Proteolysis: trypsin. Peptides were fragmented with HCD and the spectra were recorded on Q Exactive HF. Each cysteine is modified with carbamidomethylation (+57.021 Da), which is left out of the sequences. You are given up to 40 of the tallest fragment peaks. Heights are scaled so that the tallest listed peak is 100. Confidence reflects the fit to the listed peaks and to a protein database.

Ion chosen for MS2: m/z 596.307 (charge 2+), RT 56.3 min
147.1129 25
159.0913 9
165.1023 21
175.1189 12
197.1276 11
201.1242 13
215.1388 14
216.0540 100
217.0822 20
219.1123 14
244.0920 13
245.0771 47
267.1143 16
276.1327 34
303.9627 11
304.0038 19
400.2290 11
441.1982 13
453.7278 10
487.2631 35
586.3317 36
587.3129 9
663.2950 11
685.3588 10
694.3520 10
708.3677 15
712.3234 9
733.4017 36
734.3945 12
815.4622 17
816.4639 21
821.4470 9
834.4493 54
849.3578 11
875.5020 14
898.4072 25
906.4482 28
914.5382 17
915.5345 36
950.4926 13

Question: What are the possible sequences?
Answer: DEITFVSGAPR (prob. 99%)

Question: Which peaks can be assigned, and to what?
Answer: 834.4493 (y8); 245.0771 (b2); 733.4017 (y7); 586.3317 (y6); 487.2631 (y5); 217.0822 (a2); 441.1982 (b4-H2O); 175.1189 (y1); 400.2290 (y4)

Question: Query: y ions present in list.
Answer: y1, y4, y5, y6, y7 and y8.

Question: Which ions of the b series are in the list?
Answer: b2.

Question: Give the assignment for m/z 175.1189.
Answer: m/z 175.1189 is labelled y1, which refers to the last residue (R), charge 1+.